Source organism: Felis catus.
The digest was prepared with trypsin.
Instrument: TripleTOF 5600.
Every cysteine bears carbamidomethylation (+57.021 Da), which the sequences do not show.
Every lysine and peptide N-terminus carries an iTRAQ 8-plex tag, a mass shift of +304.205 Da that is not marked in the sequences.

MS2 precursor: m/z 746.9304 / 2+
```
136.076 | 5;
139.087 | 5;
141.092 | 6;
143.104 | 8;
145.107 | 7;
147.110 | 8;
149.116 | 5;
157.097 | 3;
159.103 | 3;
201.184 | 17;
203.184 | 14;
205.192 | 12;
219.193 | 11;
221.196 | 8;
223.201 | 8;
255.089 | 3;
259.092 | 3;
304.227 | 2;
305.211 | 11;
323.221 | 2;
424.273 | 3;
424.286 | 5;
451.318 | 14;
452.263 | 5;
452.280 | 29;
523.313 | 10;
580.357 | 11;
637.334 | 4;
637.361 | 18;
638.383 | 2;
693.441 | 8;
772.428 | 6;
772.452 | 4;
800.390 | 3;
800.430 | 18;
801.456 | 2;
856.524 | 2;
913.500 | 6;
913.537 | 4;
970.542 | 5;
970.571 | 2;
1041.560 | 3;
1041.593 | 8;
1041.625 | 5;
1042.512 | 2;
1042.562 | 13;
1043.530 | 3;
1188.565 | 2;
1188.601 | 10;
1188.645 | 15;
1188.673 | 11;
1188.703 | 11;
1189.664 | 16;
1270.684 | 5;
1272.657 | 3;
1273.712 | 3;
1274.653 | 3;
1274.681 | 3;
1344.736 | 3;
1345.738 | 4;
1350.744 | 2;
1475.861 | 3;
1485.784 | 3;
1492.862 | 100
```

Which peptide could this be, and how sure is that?
FANYIEK, probability 99%

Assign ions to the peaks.
136.076: Y immonium
305.211: cleaved tag
424.286: a1
451.318: y1
452.280: b1
523.313: b2
580.357: y2
637.361: b3
693.441: y3
772.428: a4
800.430: b4
856.524: y4
913.500: b5
970.542: y5
1041.593: y6
1042.562: b6
1492.862: parent